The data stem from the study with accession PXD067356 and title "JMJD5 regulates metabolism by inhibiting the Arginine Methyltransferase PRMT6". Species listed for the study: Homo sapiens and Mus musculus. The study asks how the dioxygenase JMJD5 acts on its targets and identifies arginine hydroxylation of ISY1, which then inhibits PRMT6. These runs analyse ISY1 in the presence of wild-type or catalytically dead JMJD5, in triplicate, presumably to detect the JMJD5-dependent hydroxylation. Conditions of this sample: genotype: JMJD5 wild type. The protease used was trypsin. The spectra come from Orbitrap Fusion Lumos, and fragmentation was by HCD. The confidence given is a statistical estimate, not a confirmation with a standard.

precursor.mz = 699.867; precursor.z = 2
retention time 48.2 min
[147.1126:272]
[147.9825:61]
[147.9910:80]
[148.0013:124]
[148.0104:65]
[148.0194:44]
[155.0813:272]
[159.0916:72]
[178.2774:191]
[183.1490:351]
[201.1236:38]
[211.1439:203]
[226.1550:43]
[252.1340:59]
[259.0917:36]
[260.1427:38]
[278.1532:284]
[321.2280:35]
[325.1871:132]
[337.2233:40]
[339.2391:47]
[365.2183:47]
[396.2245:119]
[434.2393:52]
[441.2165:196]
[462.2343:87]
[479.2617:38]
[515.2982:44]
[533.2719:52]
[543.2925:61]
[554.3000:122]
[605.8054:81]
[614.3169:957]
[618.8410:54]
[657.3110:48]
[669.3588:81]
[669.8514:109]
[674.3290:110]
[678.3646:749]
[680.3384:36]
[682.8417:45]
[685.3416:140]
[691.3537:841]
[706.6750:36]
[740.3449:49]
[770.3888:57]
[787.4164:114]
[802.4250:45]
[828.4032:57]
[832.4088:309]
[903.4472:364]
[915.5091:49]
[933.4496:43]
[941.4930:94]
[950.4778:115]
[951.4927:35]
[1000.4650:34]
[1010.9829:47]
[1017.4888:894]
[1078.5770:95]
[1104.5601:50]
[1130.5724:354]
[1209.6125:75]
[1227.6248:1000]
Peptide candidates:
  [+43.0058]-KPLNAFMLYMK (0.90)
Elemental formula: C65H103N15O15S2; Calculated mass: 1397.7200 Da; Residues whose order the peaks leave open: none
Matched peaks:
y1	147.1126
internal-PL-28	183.1490
internal-PL	211.1439
b2-17	252.1340
y2-18	260.1427
y2	278.1532
internal-PLN	325.1871
b3-17	365.2183
internal-PLNA	396.2245
y3	441.2165
b4-17	479.2617
internal-PLNAF	543.2925
y4	554.3000
y10-17(2+)	605.8054
y10(2+)	614.3169
internal-PLNAFM	674.3290
y5	685.3416
p-17(2+)	691.3537
b7-17	828.4032
y6	832.4088
y7	903.4472
b8-17	941.4930
y8-17	1000.4650
y8	1017.4888
b9-17	1104.5601
y9	1130.5724
y10	1227.6248